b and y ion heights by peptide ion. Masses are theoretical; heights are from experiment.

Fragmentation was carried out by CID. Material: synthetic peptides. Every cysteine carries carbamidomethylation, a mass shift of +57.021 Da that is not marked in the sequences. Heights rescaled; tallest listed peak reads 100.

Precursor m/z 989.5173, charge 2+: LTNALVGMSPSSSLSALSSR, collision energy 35
349.183	7	y3
400.219	3	b4
462.267	6	y4
513.303	7	b5
533.304	4	y5
612.372	14	b6
620.336	12	y6
669.393	5	b7
733.420	5	y7
789.911	2	y16++
800.433	16	b8
820.452	5	y8
825.430	2	y17++
882.451	3	y18++
887.466	23	b9
907.484	4	y9
1071.550	2	b11
1091.569	94	y11
1158.582	2	b12
1178.601	82	y12
1245.614	2	b13
1309.642	19	y13
1358.698	4	b14
1366.663	100	y14
1445.730	2	b15
1465.732	29	y15
1516.768	3	b16
1578.816	4	y16
1629.852	9	b17
1716.884	2	b18

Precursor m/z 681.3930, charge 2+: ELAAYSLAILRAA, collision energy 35
243.134	2	b2
314.171	3	b3
317.193	16	y3
385.208	3	b4
407.761	1	y8++
430.277	20	y4
524.811	2	y10++
543.361	21	y5
548.271	7	b5
560.330	3	y11++
601.351	100	b11++
614.398	22	y6
616.872	8	y12++
635.304	9	b6
636.869	100	b12++
727.482	6	y7
748.388	5	b7
814.515	14	y8
819.425	12	b8
932.509	14	b9
977.578	11	y9
1045.593	16	b10
1048.615	4	y10
1119.652	3	y11
1201.694	7	b11
1232.736	4	y12

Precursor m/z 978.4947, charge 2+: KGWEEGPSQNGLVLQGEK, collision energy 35
333.177	17	y3
372.203	5	b3
461.235	23	y4
500.230	3	b9++
501.246	14	b4
543.301	3	y10++
557.252	3	b10++
574.320	42	y5
585.762	8	b11++
586.817	9	y11++
630.288	23	b5
635.344	6	y12++
642.304	11	b12++
663.854	12	y13++
673.388	26	y6
687.310	11	b6
691.839	12	b13++
728.376	8	y14++
748.381	5	b14++
784.362	8	b7
786.472	8	y7
812.410	3	b15++
840.921	6	b16++
843.493	24	y8
871.394	26	b8
885.936	15	y16++
905.442	26	b17++
914.447	100	y17++
957.536	42	y9
999.453	5	b9
1085.595	8	y10
1113.496	11	b10
1170.517	9	b11
1172.627	5	y11
1269.680	35	y12
1283.601	21	b12
1326.701	53	y13
1382.670	38	b13
1455.744	21	y14
1495.754	26	b14
1584.786	6	y15
1623.812	20	b15
1680.834	5	b16
1770.866	3	y16
1809.877	5	b17
1827.887	3	y17

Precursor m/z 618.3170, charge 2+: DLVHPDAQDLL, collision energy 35
229.118	3	b2
245.186	3	y2
328.187	1	b3
360.213	2	y3
438.714	1	b8++
465.246	3	b4
488.271	2	y4
496.228	23	b9++
504.261	2	y9++
552.770	100	b10++
559.309	1	y5
560.803	1	y10++
562.298	2	b5
677.325	1	b6
748.362	3	b7
771.388	2	y7
876.421	12	b8
908.447	4	y8
991.448	33	b9
1007.516	2	y9
1104.532	11	b10

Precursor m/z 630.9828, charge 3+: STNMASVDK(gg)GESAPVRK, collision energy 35
189.087	3	b2
303.214	12	y2
329.206	4	y6++
422.238	4	y8++
434.170	8	b4
499.335	14	y4
505.208	9	b5
524.740	1	b9++
543.307	28	y9++
553.251	1	b10++
570.372	10	y5
592.240	5	b6
600.820	16	y10++
617.772	4	b11++
650.354	20	y11++
657.404	7	y6
691.308	2	b7
693.870	97	y12++
729.389	100	y13++
745.333	2	b14++
786.447	3	y7
794.909	50	y14++
806.335	2	b8
843.468	16	y8
851.931	78	y15++
872.918	4	b16++
902.455	2	y16++
1085.606	2	y9

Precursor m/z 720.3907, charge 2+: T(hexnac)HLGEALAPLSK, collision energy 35
234.145	5	y2
442.193	6	b2
444.282	79	y4
515.319	40	y5
555.277	15	b3
568.327	9	y11++
612.299	2	b4
628.403	13	y6
647.338	2	b11++
699.440	26	y7
741.341	3	b5
812.378	3	b6
828.483	9	y8
885.504	77	y9
925.463	6	b7
996.500	26	b8
998.588	100	y10
1206.636	3	b10
1293.668	2	b11

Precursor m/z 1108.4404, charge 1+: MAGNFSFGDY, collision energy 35
374.149	1	b4
501.198	5	y4
521.218	9	b5
588.230	8	y5
608.250	6	b6
735.298	21	y6
755.318	16	b7
812.340	7	b8
849.341	3	y7
906.363	16	y8
927.367	100	b9
977.400	4	y9

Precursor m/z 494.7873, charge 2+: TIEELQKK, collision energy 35
147.113	16	y1
215.139	39	b2
258.679	3	y4++
275.208	76	y2
323.200	2	y5++
344.182	6	b3
387.721	2	y6++
403.266	3	y3
444.263	7	y7++
473.224	14	b4
516.350	2	y4
586.308	2	b5
645.393	100	y5
714.367	9	b6
842.462	11	b7

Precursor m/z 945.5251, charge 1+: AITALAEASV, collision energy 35
357.213	2	b4
470.297	9	b5
476.235	3	y5
541.334	18	b6
589.319	3	y6
660.356	2	y7
670.377	32	b7
741.414	85	b8
761.404	5	y8
828.446	100	b9
874.488	1	y9